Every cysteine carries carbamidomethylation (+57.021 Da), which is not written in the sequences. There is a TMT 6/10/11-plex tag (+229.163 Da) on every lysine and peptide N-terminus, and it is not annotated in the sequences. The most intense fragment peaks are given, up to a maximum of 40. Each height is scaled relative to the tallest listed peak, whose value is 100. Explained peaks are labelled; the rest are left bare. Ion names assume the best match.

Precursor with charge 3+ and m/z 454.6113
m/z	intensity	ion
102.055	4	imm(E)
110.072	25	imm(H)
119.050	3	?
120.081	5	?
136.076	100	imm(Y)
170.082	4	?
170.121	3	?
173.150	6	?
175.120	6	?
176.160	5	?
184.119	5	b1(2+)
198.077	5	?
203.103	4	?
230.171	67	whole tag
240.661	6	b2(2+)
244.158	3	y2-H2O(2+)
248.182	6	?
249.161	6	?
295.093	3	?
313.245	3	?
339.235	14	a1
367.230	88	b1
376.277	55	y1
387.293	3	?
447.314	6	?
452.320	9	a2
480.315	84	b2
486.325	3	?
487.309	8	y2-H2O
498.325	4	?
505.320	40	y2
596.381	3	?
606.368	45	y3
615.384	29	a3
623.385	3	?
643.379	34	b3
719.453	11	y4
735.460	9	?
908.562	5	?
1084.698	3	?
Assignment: HLYLTEK
Estimated confidence: 99%
Elemental formula: C58[13C]8H106N12[15N]2O16
Calculated mass: 1360.8120 Da
Mass error: +0.0 ppm
Explained intensity: 87%
Cleavages seen: 6 of 6
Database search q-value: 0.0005
Protein match: E3 ubiquitin-protein ligase UBR4 (UBR4, Q5T4S7)
Taxon: Homo sapiens
Measured neutral mass: 1360.812 Da
Stretches of unproven order: none

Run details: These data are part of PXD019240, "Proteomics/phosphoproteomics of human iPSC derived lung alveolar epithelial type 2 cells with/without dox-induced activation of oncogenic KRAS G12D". The sample was sourced from Homo sapiens. The protein sample was treated with trypsin for digestion. Acquisition instrument: Q Exactive HF-X. Peaks come from MaxQuant's processed lists, in which most multiply charged fragments are given as 1+.